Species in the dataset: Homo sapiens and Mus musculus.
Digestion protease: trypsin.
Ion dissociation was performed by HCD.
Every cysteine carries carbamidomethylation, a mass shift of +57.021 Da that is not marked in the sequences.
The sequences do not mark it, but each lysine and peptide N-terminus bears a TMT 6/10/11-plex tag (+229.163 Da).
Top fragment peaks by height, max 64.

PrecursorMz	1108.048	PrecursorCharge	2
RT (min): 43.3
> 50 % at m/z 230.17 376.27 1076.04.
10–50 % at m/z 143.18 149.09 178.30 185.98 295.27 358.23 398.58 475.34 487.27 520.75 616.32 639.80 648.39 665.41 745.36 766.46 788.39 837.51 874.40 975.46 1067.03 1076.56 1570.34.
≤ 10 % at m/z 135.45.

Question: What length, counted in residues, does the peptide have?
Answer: A total of 14 residues.

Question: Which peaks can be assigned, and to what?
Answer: 230.17 intact tag; 358.23 b(1); 376.27 y(1); 475.34 y(2); 487.27 b(2); 616.32 b(3); 648.39 y(3)-NH3; 665.41 y(3); 745.36 b(4); 766.46 y(4); 837.51 y(5); 874.40 b(5); 975.46 b(6)

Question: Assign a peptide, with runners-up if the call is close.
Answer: QEEEETM(ox)QQATW(kyn)VK (fairly confident, 90%)

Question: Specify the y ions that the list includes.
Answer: y1, y2, y3, y4 and y5.

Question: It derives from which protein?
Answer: Nucleosome-remodeling factor subunit BPTF (BPTF, Q12830, Homo sapiens), residues 996 to 1009 (not unique: other genes encoding it, 1).

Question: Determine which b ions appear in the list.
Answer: b1, b2, b3, b4, b5 and b6.

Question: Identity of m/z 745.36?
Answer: The peak at m/z 745.36 belongs to b(4), i.e. the first 4 residues (QEEE), charge 1+.